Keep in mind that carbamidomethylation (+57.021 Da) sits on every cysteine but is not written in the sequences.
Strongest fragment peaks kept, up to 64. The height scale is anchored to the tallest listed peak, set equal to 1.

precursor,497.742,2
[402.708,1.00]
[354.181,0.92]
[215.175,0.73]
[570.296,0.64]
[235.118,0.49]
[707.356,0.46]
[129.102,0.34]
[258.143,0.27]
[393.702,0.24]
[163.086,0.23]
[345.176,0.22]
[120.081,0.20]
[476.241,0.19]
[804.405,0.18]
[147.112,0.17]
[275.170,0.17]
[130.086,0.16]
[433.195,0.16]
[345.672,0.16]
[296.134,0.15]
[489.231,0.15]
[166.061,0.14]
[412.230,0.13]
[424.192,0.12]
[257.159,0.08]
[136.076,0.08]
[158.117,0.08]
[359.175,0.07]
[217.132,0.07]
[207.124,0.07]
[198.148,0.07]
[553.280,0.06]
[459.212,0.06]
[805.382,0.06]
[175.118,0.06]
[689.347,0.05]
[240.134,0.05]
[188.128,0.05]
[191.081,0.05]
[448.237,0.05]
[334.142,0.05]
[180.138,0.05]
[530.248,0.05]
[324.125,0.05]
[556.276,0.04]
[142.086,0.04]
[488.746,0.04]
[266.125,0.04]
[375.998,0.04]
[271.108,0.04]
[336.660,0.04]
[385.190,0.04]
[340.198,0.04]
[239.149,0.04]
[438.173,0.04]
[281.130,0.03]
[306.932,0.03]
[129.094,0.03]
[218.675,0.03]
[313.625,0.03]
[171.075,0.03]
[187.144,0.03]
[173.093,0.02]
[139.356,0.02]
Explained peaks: y1 (147.11), y2 (275.17), y3 (412.23), y5 (570.30), y6 (707.36), y6++ (354.18), y7 (804.41), y7++ (402.71), b1 (191.08), y1-H2O (129.10), y1-NH3 (130.09), y2-H2O (257.16), y2-NH3 (258.14), y6-H2O (689.35), y6-H2O++ (345.18), y6-NH3++ (345.67), y7-H2O++ (393.70), a1 (163.09), precursor-NH3++ (489.23), internal PH-CO (207.12), internal PH (235.12), internal HQ (266.13), internal HSA (296.13), internal SAHQ (424.19), internal HSAH (433.20), internal PHSAH (530.25), immonium F (120.08)
Peptide: (carb)-FPHSAHQK
Est. probability: 0.90
PTMs: carbamylation on the N-terminus; Chemical formula: C44H63N15O12; Cleavages seen: 6 of 7; Source protein: Large ribosomal subunit protein eL14 (RPL14, P50914); Residues whose order the peaks leave open: S4-A5

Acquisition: Species sampled: Homo sapiens. Conditions of this sample: run type: fraction series; strain: HEK293; material: cells; dose: 1 mg peptide; fraction: 06. Protease for the digest: trypsin. The spectra were recorded with HCD fragmentation.